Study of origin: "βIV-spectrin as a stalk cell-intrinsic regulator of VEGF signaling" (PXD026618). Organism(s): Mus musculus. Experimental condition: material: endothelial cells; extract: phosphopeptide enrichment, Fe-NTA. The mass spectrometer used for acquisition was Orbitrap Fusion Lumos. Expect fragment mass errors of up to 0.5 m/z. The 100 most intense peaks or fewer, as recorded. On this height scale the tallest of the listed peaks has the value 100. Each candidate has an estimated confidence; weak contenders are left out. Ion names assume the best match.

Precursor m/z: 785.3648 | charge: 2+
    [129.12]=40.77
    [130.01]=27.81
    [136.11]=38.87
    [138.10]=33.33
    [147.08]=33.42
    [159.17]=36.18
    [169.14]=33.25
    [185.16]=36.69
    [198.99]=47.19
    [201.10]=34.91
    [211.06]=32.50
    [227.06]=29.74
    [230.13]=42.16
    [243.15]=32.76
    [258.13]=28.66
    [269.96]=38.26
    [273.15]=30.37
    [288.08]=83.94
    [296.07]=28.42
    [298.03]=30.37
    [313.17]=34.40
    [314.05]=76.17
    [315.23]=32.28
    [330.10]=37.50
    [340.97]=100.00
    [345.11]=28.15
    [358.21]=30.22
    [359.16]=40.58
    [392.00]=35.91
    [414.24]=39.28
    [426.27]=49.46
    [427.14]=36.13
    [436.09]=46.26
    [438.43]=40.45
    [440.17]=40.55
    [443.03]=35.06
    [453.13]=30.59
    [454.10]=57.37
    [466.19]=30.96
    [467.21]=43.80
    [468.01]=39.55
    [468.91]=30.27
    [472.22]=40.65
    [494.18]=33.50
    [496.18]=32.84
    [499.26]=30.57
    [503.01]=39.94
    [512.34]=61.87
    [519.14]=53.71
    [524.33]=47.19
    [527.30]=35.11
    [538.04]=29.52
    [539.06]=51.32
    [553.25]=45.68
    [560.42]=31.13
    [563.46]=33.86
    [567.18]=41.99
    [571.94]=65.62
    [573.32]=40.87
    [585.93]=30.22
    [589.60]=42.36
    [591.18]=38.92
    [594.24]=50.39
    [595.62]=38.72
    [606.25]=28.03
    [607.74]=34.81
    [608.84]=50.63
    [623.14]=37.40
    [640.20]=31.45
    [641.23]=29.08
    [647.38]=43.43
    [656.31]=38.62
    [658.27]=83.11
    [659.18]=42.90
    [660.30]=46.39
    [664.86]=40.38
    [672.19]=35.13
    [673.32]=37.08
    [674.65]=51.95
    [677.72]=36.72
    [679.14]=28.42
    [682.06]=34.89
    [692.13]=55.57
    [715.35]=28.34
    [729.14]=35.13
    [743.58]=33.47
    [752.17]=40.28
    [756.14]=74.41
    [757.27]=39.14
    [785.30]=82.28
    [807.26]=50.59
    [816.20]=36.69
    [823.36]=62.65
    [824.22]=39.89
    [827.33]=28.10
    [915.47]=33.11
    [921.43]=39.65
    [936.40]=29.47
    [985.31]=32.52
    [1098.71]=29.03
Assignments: 147.08 y1 +K, 345.11 y3 +PT, 512.34 y4 +S[Phospho], 756.14 y6 +PM[Oxidation], 827.33 y7 +A, 985.31 y9 +AS, 1098.71 y10 +L, 606.25 y11^2+ +L, 288.08 b3 +ESA, 359.16 b4 +A, 472.22 b5 +L, 656.31 b7 +LA, 658.27 y6-H3PO4, 715.35 a8, 414.24 y4-H3PO4 or y7^2+, 757.27 y6 iso1
Plausible peptides: {"ESAALLASAPM[Oxidation]S[Phospho]PTK": 0.95}
Monoisotopic mass: 1568.7157 Da | Error: -0.4 ppm | Intensity explained: 17% | Source protein: Sodium channel modifier 1 (Scnm1, Q8K136) | Observed mass: 1568.715 Da | Order taken from the database: E1-A3, P10-M11, P13-T14